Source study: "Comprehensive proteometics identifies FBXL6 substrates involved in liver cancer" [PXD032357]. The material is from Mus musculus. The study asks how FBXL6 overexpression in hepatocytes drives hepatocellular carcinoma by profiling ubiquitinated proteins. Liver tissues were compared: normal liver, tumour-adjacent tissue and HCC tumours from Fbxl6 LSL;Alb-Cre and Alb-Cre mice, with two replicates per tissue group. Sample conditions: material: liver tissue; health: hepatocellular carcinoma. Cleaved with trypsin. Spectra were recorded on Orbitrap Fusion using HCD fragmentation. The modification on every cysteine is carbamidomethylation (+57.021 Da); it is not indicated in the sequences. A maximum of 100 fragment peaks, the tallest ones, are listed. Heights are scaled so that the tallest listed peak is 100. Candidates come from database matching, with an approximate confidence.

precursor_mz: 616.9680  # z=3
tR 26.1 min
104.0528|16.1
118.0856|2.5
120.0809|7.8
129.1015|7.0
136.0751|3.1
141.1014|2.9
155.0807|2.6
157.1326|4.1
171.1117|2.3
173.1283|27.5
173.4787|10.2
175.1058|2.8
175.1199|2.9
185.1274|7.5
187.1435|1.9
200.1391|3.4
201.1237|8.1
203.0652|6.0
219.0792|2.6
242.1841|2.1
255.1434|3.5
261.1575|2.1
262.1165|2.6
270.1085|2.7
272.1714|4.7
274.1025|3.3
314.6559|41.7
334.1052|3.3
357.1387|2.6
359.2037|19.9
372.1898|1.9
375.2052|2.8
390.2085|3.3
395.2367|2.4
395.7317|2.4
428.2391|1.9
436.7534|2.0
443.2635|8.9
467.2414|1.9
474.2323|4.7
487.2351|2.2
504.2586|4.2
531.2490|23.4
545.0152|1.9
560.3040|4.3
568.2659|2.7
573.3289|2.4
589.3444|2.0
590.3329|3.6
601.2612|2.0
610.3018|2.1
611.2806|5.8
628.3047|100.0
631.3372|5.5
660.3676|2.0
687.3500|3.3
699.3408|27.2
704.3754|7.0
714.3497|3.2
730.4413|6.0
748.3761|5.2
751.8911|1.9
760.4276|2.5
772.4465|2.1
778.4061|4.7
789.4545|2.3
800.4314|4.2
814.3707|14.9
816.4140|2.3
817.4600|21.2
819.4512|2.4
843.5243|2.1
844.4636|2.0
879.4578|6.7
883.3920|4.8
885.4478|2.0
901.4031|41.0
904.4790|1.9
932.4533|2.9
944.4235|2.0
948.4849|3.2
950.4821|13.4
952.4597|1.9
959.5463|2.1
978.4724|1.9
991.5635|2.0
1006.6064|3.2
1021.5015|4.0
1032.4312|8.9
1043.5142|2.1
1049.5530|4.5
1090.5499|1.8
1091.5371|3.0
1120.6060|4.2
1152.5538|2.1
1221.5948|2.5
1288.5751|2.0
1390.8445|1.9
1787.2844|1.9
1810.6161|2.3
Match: SLK(gg)FNLMSDAPGDSPR - 0.99
Modifications: a diglycine remnant of ubiquitin on K3; Formula: C78H125N23O27S; Calculated mass: 1847.8836 Da; Explained intensity: 69%; Source protein: Protocadherin 1 (Pcdh1, F7BJK1); Position in protein: 775-790; Organism: Mus musculus; Order taken from the database: S1-L2
Fragment matches: 104.0528 immonium M, 120.0809 immonium F, 155.0807 internal PG, 173.1283 a2, 175.1199 y1, 201.1237 b2, 203.0652 internal SD, 219.0792 internal MS, 255.1434 y2-NH3, 262.1165 internal FN, 270.1085 internal PGD, 272.1714 y2, 274.1025 internal SDA, 314.6559 y6^2, 334.1052 internal MSD, 357.1387 internal PGDS, 359.2037 y3, 375.2052 internal FNL, 443.2635 b3, 474.2323 y4, 504.2586 internal K(gg)FN, 531.2490 y5, 590.3329 b4, 610.3018 y6-H2O, 611.2806 y6-NH3, 628.3047 y6, 687.3500 b5-NH3, 699.3408 y7, 704.3754 b5, 800.4314 b6-NH3, 814.3707 y8, 817.4600 b6, 883.3920 y9-H2O, 901.4031 y9, 948.4849 b7, 1032.4312 y10, 1221.5948 b10